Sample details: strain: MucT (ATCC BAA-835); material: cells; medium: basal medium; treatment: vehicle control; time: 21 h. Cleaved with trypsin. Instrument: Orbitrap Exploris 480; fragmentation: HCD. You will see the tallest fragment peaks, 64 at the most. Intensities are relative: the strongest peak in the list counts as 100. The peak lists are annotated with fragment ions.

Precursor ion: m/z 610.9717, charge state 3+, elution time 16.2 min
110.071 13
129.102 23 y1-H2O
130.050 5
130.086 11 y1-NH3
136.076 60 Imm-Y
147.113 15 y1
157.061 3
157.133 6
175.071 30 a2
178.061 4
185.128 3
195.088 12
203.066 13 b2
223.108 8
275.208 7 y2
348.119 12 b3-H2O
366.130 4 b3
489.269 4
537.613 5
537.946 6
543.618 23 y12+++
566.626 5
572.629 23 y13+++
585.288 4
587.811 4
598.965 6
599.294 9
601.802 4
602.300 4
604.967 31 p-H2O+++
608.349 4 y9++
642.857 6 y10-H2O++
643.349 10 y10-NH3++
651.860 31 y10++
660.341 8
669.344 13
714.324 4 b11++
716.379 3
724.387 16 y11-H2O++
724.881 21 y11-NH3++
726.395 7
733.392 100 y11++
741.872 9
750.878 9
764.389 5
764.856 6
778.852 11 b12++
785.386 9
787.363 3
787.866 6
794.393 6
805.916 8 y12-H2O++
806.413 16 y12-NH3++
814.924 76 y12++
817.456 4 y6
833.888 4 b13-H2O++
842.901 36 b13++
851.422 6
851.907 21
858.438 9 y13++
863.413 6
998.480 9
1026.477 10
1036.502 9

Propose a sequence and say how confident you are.
DSYYSRLEQEREKK [0.99]